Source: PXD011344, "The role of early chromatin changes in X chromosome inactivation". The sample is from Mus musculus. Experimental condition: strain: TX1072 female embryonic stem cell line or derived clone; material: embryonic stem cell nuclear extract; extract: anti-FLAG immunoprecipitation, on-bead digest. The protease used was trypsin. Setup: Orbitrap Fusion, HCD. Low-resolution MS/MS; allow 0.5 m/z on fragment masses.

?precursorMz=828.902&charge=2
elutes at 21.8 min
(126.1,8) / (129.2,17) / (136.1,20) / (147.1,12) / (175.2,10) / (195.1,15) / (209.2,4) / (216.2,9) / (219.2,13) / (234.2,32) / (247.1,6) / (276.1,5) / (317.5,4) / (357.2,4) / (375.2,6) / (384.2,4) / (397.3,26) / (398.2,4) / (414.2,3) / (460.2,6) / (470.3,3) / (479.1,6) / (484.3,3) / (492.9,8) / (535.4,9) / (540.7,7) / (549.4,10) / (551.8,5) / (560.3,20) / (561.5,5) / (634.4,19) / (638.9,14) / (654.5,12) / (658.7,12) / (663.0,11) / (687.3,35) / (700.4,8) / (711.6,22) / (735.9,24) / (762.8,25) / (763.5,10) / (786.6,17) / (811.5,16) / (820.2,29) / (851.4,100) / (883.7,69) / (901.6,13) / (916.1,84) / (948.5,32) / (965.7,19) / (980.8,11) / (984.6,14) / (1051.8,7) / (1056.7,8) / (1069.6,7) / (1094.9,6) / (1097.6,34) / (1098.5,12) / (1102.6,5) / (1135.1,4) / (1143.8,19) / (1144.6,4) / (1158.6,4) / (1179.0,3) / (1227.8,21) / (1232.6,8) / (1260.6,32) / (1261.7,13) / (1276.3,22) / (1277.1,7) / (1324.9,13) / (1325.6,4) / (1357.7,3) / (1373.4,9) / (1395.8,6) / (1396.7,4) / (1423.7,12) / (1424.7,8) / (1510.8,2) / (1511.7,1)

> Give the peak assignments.
y1	147.1
y2	234.2
y3	397.3
y4	560.3
y6	786.6
y8	1056.7
y11	1357.7
b5	357.2
b10	984.6
b10(2+)	492.9
b11	1097.6
b11(2+)	549.4
b12	1260.6
b13	1423.7
b14	1510.8
y1-18	129.2
y2-18	216.2
a11	1069.6
a12	1232.6
a13	1395.8
prec-18(2+)	820.2
imm. Y	136.1
y3 M+1	398.2
y4 M+1	561.5
b11 M+1	1098.5
b12 M+1	1261.7
b13 M+1	1424.7
b14 M+1	1511.7

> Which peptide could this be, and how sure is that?
#1 GGGQGEDRNLLYYSK | confident, 99%

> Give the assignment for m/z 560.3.
mz=560.3; ion=y4; description=the last 4 residues (YYSK), charge 1+

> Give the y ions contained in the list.
y1, y2, y3, y4, y6, y8 and y11.

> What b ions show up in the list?
b5, b10, b11, b12, b13 and b14.